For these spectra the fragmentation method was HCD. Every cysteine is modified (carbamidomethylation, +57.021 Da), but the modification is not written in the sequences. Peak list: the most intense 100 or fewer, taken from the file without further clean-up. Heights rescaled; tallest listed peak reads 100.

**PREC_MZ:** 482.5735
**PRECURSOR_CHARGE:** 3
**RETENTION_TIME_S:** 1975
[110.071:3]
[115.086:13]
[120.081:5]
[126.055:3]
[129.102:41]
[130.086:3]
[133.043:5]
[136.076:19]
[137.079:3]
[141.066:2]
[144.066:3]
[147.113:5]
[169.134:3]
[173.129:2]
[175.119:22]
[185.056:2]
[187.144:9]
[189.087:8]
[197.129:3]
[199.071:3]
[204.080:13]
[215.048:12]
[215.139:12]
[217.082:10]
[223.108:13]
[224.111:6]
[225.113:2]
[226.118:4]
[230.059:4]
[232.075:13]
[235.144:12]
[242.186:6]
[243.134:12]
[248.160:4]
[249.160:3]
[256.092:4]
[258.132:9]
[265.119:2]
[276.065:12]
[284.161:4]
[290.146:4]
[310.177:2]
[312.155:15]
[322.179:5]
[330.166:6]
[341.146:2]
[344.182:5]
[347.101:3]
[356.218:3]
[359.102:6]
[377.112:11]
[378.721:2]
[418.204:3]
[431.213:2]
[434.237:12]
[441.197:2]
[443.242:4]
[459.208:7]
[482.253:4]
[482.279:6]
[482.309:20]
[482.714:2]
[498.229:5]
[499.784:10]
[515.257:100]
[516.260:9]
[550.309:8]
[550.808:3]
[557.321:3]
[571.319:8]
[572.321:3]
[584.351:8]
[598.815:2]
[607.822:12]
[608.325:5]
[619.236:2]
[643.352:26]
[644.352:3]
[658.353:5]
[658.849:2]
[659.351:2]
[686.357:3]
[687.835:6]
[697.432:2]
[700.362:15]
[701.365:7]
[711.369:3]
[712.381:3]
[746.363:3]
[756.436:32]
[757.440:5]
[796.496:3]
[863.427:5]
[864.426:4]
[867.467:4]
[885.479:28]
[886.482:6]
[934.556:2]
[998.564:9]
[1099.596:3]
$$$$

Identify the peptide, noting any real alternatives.
ACDTLELKPQDR (confident)

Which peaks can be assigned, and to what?
imm(C(cam)) (133.043); y1 (175.119); internal TL-CO (187.144); internal DT-CO (189.087); internal TL-H2O (197.129); internal DT-H2O (199.071); a2 (204.080); internal TL (215.139); internal DT (217.082); internal PQ (226.118); b2 (232.075); internal LK (242.186); internal LE (243.134); y4^2 (258.132); internal CD (276.065); y2 (290.146); internal DTL-H2O (312.155); y5^2 (322.179); internal DTL (330.166); internal PQD (341.146); internal TLE (344.182); b3 (347.101); internal LEL (356.218); internal CDT-H2O (359.102); internal CDT (377.112); y6^2 (378.721); y3 (418.204); y7-H2O^2 (434.237); y7^2 (443.242); internal DTLE (459.208); y4-NH3 (498.229); y8^2 (499.784); y4 (515.257); y4 iso1 (516.260); y9^2 (550.309); y9^2 iso1 (550.808); y10-H2O^2 (598.815); y10^2 (607.822); y10^2 iso1 (608.325); y5 (643.352); y5 iso1 (644.352); y11^2 (687.835); y6 (756.436); y6 iso1 (757.440); y7-H2O (867.467); y7 (885.479); y7 iso1 (886.482); y8 (998.564)

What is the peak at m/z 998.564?
Peak at m/z 998.564, assigned y8: the last 8 residues (LELKPQDR), charge 1+.

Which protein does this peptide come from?
Protein-lysine N-trimethyltransferase SMYD5 (SMYD5, Q6GMV2), residues 267 to 278.